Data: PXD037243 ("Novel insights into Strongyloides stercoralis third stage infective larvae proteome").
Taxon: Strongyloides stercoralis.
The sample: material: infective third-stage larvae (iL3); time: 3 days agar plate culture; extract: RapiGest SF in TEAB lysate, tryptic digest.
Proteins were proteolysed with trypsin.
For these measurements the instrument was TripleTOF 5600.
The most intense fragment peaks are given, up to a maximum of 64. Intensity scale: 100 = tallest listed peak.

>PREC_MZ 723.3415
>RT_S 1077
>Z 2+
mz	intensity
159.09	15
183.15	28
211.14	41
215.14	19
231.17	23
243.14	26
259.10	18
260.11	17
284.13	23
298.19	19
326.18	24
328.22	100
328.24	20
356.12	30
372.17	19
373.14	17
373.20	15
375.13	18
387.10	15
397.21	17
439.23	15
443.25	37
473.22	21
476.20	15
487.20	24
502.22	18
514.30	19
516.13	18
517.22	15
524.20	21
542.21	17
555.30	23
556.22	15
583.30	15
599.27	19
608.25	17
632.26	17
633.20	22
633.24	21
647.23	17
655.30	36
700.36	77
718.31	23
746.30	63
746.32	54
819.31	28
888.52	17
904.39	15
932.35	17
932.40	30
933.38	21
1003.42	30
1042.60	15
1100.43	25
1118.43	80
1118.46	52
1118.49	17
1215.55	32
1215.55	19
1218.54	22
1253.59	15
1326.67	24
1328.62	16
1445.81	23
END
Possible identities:
1. IEEDC[Carbamidomethyl]VWADPIV | 99%
PTMs: carbamidomethylation on C5
Elemental formula: C64H96N14O22S
Calculated mass: 1444.6544 Da
Cleavages seen: 9 of 11
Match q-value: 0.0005
Organism: Strongyloides stercoralis
Stretches of unproven order: I1-E2, I11-V12
Peak labels:
y3: 328.22
b9: 1118.43
y6: 700.36
b6: 746.30
y4: 443.25
b8: 1003.42
b2: 243.14
b9-H2O: 1100.43
b4: 487.20
y2: 231.17
a6: 718.31
y5: 514.30
a2: 215.14
b3: 372.17
int ADPI: 397.21
b5: 647.23
int C[Carbamidomethyl]VWA: 517.22
imm(W): 159.09